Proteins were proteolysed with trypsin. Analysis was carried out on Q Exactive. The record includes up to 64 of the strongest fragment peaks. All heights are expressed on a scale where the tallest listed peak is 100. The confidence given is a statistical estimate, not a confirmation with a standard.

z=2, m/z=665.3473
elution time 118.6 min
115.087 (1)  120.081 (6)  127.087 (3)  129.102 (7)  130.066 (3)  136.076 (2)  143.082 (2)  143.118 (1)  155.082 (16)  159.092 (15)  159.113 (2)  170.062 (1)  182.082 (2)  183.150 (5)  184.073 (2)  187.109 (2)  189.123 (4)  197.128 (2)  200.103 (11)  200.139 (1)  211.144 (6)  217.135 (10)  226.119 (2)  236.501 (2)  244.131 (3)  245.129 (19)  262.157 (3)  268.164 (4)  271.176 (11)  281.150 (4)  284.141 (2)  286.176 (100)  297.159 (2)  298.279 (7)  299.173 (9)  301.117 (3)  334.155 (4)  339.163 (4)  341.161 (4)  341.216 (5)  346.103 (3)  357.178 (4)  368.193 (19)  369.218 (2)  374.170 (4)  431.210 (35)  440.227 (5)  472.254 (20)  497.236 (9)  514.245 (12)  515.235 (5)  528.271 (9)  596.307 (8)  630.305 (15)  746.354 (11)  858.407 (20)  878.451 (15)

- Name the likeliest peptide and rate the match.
  AAGVSVEPFWPGL
Chance of being right: 99%

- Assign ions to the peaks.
  189.123 [y2 +GL], 286.176 [y3 +P], 472.254 [y4 +W], 143.082 [b2 +AA], 200.103 [b3 +G], 299.173 [b4 +V], 268.164 [y3-H2O], 368.193 [b5-H2O], 596.307 [b7-H2O], 115.087 [a2], 271.176 [a4], 127.087 [int. PG-CO], 155.082 [int. PG], 159.113 [int. VS-CO], 187.109 [int. VS], 217.135 [int. PF-CO], 226.119 [int. GVS-H2O], 244.131 [int. GVS], 245.129 [int. PF], 284.141 [int. WP], 334.155 [int. FW], 341.161 [int. WPG], 374.170 [int. EPF], 431.210 [int. PFW], 120.081 [immonium F], 159.092 [immonium W]